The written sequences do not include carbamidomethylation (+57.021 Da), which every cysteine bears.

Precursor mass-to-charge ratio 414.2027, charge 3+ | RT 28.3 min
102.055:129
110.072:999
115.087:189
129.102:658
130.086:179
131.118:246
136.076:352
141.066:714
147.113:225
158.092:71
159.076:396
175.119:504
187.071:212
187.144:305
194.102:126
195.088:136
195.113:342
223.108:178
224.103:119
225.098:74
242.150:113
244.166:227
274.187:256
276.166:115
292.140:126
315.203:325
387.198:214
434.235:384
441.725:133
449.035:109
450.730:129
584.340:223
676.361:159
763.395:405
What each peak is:
- E immonium, 102.055
- H immonium, 110.072
- y1-17, 158.092
- a2, 159.076
- y1, 175.119
- b2, 187.071
- y2, 276.166
- internal-PGH, 292.140
- y4, 434.235
- y8-18(2+), 441.725
- y8(2+), 450.730
- y6, 676.361
- y7, 763.395
Proposed sequence: ADPGHSEISATR, probability 99%
Precursor error: +1.5 ppm; Bond coverage: 7 of 11; Neutral mass: 1239.586 Da; Order taken from the database: A1-D2, P3-G4, E7-I8, S9-A10

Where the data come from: organism=Equus caballus. Experimental condition: material: synovial fluid; extract: ProteoMiner depleted. Protein cleavage by trypsin. The peptides were measured on Q Exactive.